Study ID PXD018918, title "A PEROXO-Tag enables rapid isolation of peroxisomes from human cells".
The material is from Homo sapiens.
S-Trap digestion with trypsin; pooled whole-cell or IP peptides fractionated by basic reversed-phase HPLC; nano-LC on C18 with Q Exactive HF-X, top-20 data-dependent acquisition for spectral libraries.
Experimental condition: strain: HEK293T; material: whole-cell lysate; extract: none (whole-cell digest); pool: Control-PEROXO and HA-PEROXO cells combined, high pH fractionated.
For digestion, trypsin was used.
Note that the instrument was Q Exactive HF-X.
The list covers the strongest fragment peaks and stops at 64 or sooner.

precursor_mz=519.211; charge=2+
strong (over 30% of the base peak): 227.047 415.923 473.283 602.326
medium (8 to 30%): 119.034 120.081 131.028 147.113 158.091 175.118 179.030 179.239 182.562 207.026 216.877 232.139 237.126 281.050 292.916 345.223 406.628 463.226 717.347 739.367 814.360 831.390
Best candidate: GC(+45.99)NDEGALGR
Reliability: very high, 99%
Close rivals: n/a
Formula: C38H64N14O16S2
Theoretical neutral mass: 1036.4066 Da
Explained intensity: 45%
Cleavages seen: 7 of 9
Protein match: Regulator of chromosome condensation (RCC1, P18754)
Organism: Homo sapiens
Specificity: one end was not made by the enzyme
Stretches of unproven order: G1-C2, G6-A7
Ions assigned: 175.118: y1+ | 232.139: y2+ | 345.223: y3+ | 473.283: y5+ | 602.326: y6+ | 717.347: y7+ | 831.390: y8+ | 207.026: b2+ | 158.091: y1-NH3+ | 814.360: y8-NH3+ | 179.030: a2+